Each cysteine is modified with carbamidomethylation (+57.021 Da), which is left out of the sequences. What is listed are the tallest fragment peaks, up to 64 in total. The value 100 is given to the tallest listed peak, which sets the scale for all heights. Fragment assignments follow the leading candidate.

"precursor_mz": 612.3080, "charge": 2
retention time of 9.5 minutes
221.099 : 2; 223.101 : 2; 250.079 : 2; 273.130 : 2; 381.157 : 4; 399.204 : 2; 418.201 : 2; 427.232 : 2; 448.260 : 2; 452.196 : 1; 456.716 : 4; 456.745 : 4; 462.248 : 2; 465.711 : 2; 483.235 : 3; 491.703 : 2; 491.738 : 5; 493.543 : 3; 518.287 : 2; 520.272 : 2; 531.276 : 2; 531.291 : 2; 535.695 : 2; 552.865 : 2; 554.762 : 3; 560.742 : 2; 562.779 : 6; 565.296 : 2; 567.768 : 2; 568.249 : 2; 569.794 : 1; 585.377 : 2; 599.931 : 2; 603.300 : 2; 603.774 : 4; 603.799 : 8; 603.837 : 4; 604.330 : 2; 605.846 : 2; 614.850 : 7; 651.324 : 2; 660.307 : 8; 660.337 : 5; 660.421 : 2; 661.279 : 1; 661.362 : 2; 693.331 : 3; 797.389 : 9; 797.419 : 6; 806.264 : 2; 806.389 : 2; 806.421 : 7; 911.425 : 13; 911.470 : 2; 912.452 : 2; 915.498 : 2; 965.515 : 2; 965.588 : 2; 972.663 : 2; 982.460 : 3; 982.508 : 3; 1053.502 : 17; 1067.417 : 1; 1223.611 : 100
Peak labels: 418.201 -> y3 +QDR | 531.291 -> y4 +I | 660.337 -> y5 +E | 797.389 -> y6 +H | 399.204 -> y6++ | 911.425 -> y7 +N | 982.460 -> y8 +A | 491.738 -> y8++ | 1053.502 -> y9 +A | 562.779 -> y10++ +A | 427.232 -> b5 | 693.331 -> b7 +HE | 806.421 -> b8 +I | 483.235 -> y8-NH3++ | 603.300 -> precursor-H2O++ | 603.799 -> precursor-NH3++ | 1223.611 -> precursor
Ranked matches:
  VAAANHEIQDR, 99%
Modified residues: none
Molecular formula: C50H82N18O18
Neutral mass: 1222.601 Da
Specificity: one end was not made by the enzyme

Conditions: The protein sample was treated with trypsin for digestion. Fragmentation by CID; spectra measured on autoflex.